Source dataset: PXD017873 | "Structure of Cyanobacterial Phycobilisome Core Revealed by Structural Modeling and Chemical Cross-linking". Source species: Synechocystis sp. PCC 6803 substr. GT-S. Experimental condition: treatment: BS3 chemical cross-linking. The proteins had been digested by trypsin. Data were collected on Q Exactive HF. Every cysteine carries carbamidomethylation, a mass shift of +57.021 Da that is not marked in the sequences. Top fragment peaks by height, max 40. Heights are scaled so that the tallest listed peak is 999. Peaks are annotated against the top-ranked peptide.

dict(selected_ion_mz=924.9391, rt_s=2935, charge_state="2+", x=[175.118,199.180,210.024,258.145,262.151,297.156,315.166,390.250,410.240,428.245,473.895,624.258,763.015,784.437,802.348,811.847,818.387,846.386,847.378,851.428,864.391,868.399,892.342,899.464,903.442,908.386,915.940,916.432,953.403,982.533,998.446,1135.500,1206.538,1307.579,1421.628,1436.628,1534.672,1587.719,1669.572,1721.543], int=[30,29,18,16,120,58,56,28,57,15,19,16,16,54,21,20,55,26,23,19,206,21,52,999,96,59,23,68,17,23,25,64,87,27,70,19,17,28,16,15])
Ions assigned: [(175.118, "y1"), (262.151, "y2"), (998.446, "y8"), (1135.500, "y9"), (1206.538, "y10"), (1307.579, "y11"), (1421.628, "y12"), (818.387, "y14 2+"), (315.166, "b3"), (428.245, "b4"), (851.428, "b8"), (1587.719, "b14"), (297.156, "b3-H2O"), (410.240, "b4-H2O"), (915.940, "precursor-H2O 2+"), (916.432, "precursor-NH3 2+")]
Peptide call: (carb)-GITINTAHVEYETDSR, 80%
Observed mass: 1847.864 Da